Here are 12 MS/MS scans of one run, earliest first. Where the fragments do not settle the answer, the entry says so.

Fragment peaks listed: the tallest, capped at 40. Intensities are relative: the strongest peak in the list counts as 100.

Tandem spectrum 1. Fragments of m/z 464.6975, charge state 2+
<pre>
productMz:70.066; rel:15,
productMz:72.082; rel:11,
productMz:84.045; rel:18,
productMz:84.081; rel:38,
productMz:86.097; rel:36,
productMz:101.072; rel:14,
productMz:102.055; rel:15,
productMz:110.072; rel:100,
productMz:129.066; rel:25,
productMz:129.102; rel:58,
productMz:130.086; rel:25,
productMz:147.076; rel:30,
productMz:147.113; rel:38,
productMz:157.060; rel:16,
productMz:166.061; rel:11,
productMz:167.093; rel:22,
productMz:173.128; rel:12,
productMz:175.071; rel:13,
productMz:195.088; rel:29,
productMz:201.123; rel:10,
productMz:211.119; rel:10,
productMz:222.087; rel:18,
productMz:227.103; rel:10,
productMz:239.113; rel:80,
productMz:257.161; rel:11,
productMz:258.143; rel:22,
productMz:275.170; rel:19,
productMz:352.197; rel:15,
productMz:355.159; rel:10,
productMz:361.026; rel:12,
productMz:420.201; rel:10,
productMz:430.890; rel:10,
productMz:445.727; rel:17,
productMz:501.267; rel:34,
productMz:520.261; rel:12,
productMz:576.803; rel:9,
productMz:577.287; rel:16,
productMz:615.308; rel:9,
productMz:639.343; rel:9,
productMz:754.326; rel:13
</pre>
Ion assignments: no ion series assigned
Interpretation: no reliable match

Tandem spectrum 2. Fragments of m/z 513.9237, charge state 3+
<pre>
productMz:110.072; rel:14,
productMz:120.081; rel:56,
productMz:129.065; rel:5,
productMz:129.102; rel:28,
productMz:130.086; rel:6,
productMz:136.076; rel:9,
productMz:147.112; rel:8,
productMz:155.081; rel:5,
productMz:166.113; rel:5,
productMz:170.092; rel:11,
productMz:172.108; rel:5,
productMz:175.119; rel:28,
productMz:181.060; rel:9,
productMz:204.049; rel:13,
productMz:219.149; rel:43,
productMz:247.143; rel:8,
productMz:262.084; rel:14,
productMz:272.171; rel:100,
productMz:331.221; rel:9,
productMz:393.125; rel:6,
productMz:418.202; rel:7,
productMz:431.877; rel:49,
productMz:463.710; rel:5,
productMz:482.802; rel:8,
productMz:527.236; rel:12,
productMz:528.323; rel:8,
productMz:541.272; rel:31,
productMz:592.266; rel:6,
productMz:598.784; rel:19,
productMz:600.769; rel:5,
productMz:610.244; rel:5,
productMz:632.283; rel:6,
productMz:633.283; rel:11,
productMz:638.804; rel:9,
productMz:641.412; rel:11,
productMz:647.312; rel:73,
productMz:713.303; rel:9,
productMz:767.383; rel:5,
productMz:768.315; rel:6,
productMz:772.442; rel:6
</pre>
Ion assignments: 129.10 (y1-18), 110.07 (imm(H)), 641.41 (y5), 528.32 (y4), 147.11 (y1), 130.09 (y1-17), 768.32 (b7), 772.44 (y6), 610.24 (b5)
Interpretation: HVEDESAMLQRPK (highly likely); alternatively FVPDKEFSGSDRR (less likely)
Another sequence also explains some of the peaks.
Mods: none
Backbone bonds with an ion: 5 of 12
Stretches of unproven order: H1-E5, S6-A7, Q10-P12

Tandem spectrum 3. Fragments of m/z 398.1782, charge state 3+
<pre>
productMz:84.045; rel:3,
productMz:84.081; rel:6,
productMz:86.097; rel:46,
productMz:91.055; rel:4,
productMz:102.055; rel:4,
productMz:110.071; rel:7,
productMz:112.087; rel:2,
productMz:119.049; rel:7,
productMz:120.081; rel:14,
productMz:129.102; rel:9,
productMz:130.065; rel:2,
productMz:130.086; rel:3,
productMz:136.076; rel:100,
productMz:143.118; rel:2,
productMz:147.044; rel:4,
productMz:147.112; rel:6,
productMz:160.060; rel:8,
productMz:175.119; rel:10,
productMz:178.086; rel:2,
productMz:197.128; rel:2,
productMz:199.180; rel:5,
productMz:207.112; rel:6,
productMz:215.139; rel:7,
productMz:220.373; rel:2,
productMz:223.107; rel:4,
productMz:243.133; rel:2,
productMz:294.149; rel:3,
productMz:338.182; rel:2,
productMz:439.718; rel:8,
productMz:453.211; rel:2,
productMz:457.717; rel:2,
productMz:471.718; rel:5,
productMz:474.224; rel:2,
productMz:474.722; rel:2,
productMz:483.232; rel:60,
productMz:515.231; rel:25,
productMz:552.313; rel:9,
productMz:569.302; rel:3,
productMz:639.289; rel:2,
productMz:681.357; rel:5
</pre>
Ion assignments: no ion series assigned
Interpretation: unassigned

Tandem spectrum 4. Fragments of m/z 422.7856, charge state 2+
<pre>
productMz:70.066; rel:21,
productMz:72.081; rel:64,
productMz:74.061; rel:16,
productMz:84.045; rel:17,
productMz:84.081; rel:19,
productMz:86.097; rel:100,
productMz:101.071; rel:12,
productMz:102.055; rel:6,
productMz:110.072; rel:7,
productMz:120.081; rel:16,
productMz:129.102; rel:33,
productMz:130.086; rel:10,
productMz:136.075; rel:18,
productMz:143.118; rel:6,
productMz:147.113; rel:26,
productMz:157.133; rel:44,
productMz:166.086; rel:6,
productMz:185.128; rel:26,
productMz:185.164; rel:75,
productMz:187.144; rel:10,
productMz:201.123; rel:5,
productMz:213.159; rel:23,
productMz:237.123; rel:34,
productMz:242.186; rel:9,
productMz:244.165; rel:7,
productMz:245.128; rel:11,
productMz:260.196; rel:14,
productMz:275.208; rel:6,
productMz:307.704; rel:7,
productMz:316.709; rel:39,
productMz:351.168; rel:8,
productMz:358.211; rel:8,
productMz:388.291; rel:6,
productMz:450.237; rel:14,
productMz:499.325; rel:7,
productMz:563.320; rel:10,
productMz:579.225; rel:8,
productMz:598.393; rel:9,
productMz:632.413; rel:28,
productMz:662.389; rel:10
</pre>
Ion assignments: 86.10 (imm(L/I)), 185.16 (a2), 72.08 (imm(V)), 316.71 (y5(2+)), 129.10 (y1-18), 632.41 (y5), 147.11 (y1), 213.16 (b2), 70.07 (imm(P)), 84.08 (imm(K-17)), 120.08 (imm(F)), 245.13 (internal-PF), 130.09 (y1-17), 242.19 (internal-LK), 358.21 (internal-PFL), 275.21 (y2), 388.29 (y3)
Interpretation: LVPFLKK (about even)

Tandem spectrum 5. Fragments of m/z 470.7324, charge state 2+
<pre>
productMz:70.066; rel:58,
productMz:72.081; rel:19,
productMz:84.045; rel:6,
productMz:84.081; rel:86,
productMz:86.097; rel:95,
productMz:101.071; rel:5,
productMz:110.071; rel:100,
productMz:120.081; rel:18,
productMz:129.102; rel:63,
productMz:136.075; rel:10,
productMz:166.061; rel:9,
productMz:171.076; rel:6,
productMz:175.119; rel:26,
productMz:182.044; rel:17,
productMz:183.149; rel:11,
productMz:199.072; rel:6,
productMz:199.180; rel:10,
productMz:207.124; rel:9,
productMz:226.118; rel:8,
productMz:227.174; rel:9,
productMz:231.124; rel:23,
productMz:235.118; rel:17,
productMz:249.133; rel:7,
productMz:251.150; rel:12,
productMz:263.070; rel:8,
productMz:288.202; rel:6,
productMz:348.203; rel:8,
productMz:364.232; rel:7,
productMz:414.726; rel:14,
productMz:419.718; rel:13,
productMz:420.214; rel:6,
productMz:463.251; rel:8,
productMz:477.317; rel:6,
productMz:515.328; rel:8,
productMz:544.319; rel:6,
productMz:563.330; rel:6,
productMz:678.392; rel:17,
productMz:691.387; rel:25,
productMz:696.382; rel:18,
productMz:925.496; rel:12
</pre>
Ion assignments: 86.10 (imm(L/I)), 175.12 (y1), 678.39 (y5), 136.08 (imm(Y)), 263.07 (b2), 515.33 (y4), 288.20 (y2), 199.07 (b2-64)
Interpretation: DM(+15.99)YNIIR (more likely than not)

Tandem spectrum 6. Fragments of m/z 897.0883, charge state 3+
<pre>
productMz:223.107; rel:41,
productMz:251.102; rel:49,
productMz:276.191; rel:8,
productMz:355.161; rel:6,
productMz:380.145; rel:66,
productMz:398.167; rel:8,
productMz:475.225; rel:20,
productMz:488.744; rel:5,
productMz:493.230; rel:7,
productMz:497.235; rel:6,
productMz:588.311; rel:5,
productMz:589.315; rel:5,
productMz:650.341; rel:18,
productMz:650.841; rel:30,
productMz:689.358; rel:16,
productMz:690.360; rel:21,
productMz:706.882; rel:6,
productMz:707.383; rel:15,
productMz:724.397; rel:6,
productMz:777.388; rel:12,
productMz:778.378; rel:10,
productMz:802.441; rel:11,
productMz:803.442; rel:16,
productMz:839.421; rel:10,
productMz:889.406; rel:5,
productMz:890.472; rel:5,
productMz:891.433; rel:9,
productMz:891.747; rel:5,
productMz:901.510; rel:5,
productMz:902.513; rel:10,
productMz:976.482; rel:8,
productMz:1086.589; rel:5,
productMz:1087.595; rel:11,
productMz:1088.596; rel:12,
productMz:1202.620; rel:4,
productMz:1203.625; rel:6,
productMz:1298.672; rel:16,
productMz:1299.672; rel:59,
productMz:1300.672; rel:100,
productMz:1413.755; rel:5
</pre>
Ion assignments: no ion series assigned
Interpretation: no reliable match

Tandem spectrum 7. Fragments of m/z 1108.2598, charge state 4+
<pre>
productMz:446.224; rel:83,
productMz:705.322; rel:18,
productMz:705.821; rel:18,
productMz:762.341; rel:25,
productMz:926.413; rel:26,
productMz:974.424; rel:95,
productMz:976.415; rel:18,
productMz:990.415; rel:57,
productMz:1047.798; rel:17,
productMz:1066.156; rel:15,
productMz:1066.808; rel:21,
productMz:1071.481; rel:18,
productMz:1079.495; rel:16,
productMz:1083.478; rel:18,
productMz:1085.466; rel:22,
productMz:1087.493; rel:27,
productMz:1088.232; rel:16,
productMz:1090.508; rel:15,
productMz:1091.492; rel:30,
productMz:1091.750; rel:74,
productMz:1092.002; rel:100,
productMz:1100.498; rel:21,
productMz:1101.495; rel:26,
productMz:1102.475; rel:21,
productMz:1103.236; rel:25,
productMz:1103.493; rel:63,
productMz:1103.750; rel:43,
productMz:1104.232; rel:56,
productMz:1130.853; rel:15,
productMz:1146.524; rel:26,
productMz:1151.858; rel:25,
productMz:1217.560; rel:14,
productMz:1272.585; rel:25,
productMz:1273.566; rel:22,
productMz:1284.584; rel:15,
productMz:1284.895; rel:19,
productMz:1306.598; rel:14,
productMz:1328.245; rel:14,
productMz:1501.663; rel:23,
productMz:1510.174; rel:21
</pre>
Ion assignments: no ion series assigned
Interpretation: unknown

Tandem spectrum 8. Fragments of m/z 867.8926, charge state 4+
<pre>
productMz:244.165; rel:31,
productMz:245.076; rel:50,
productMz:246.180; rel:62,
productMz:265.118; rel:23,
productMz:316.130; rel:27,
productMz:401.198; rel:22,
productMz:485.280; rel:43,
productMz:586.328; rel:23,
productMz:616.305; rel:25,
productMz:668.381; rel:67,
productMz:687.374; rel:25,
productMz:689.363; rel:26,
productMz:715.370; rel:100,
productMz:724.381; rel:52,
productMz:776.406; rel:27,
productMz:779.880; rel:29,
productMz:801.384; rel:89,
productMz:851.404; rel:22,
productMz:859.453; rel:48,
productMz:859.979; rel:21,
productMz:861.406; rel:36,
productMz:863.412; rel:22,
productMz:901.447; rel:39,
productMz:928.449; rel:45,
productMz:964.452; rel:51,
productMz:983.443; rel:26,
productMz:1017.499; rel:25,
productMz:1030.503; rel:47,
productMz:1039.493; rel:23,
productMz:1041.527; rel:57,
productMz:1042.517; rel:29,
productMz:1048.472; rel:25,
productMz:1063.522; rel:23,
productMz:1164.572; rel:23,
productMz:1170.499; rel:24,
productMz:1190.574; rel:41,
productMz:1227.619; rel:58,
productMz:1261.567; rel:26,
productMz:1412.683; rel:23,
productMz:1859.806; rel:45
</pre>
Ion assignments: no ion series assigned
Interpretation: unidentified

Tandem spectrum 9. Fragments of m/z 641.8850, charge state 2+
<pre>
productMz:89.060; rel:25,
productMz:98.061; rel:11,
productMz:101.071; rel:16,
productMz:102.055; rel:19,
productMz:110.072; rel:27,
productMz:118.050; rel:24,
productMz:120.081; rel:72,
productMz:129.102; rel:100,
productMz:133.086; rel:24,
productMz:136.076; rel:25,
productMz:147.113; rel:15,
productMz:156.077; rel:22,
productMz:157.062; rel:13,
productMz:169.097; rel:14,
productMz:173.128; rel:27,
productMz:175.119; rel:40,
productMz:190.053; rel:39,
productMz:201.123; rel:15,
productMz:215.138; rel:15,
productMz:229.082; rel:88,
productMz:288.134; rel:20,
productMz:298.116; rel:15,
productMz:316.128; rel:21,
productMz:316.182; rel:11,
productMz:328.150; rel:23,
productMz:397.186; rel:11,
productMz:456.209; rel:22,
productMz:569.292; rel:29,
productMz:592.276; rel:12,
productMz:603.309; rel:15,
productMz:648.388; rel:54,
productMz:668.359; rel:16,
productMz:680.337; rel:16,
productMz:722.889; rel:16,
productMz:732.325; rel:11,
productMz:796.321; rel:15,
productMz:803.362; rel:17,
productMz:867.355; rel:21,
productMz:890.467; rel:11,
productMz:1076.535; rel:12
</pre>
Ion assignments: no ion series assigned
Interpretation: none found

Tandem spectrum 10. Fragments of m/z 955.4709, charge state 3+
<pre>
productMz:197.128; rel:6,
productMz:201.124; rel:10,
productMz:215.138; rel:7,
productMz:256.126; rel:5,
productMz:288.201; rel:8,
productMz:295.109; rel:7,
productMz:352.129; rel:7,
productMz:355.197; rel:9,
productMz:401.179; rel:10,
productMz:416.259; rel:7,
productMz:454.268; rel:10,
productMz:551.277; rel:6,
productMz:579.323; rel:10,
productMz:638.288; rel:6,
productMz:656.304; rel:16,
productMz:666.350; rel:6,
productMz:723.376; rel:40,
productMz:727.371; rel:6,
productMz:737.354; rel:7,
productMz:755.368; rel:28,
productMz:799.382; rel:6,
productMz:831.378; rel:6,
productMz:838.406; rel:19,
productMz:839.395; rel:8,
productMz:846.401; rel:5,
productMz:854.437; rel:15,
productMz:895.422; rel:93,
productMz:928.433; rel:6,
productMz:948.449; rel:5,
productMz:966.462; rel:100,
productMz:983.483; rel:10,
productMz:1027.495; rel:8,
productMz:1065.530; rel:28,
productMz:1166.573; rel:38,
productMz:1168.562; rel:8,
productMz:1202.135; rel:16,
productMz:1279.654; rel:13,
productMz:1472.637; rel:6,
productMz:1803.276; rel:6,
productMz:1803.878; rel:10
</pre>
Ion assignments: 1166.57 (y9), 1279.65 (y10), 1472.64 (b14), 256.13 (b3)
Interpretation: APSILCSVPWDACELLATAM(+15.99)WWKTR (about even)

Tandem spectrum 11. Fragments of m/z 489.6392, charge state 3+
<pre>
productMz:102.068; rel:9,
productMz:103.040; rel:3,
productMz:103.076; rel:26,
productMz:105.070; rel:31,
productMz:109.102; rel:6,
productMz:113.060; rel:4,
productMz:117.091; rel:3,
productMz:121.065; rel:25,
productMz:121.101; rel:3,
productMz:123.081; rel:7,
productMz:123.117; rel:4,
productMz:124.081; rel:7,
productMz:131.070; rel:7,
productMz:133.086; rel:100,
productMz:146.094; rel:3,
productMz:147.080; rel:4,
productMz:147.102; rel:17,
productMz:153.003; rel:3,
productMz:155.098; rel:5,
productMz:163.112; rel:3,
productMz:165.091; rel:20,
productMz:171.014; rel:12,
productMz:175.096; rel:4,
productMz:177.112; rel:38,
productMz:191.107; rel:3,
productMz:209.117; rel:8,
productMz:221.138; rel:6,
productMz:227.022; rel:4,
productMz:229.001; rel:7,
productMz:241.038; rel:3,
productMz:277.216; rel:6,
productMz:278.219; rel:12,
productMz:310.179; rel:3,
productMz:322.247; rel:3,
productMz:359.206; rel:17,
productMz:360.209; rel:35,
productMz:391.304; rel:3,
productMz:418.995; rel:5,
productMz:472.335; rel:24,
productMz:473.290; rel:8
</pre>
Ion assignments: no ion series assigned
Interpretation: no reliable match

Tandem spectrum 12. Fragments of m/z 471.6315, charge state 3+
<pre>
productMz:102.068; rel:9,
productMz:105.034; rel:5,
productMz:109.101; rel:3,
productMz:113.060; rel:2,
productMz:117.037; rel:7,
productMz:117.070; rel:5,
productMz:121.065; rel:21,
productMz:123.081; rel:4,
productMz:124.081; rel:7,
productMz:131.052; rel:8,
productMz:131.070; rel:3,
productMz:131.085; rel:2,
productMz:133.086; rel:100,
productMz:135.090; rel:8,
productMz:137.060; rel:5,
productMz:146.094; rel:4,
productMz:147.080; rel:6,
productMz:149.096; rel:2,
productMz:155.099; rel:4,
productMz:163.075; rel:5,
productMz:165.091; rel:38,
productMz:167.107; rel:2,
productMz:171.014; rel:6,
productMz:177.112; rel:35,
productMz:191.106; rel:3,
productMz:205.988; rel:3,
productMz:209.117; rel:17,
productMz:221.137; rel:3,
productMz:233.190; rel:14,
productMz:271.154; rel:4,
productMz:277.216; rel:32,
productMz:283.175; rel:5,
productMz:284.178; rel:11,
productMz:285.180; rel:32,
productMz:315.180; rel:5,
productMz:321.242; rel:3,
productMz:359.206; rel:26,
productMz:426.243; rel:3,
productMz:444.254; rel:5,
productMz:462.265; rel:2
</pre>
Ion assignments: no ion series assigned
Interpretation: none found

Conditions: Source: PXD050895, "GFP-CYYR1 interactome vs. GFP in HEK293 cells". Derived from Homo sapiens. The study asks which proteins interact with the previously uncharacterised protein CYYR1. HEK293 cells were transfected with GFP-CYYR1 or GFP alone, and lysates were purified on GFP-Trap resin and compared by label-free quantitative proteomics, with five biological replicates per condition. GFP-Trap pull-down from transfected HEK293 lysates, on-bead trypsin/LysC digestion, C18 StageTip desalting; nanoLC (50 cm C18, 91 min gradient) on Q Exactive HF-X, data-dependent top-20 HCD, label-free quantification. The sample: strain: HEK293; material: cell lysate; extract: GFP-Trap affinity pull-down. The protein sample was treated with trypsin for digestion. The measurements used Q Exactive HF-X as the mass spectrometer and HCD for fragmentation.